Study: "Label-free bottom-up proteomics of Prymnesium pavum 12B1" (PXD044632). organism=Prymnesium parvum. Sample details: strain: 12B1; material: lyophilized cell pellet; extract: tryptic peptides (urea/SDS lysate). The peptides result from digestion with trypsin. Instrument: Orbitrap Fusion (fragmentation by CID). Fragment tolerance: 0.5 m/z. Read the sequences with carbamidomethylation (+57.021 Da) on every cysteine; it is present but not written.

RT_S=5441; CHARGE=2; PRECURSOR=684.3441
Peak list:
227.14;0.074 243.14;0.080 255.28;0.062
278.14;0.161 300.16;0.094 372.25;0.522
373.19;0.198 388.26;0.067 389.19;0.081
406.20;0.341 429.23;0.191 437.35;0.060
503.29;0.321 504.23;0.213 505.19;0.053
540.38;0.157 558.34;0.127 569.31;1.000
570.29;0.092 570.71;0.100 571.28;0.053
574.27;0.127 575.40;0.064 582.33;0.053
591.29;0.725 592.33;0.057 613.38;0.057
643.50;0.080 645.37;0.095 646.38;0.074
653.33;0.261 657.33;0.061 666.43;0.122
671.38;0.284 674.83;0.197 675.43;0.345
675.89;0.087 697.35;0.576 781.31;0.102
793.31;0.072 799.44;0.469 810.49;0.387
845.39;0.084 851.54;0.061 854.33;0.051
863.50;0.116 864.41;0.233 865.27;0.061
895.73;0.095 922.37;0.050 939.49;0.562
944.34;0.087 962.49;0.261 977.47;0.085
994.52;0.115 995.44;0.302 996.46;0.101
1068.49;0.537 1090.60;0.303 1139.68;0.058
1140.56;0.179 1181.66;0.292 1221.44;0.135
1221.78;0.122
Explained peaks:
278.14,y2+
300.16,b3+
388.26,y3-H2O+
389.19,y3-NH3+
406.20,y3+
429.23,b4+
540.38,b5-H2O+
558.34,b5+
569.31,y4+
570.29,y4+ 13C
582.33,y9-H2O++
591.29,y9++
653.33,b6-H2O+
671.38,b6+
675.43,precursor-H2O++
697.35,y5+
799.44,b7+
810.49,y6+
922.37,y7-NH3+
939.49,y7+
962.49,b8+
1068.49,y8+
1090.60,b9+
1181.66,y9+
Possible identities:
1) SVLEELQYQMK [very high]
Modified residues: none
Molecular formula: C60H98N14O20S
Calculated mass: 1366.6803 Da
Error: -4.8 ppm
Share of listed intensity explained: 61%
Protein match: NAD(P)-binding domain-containing protein (AB1Y20_013877, A0AB34IE82)
Location: 396-406
Species: Prymnesium parvum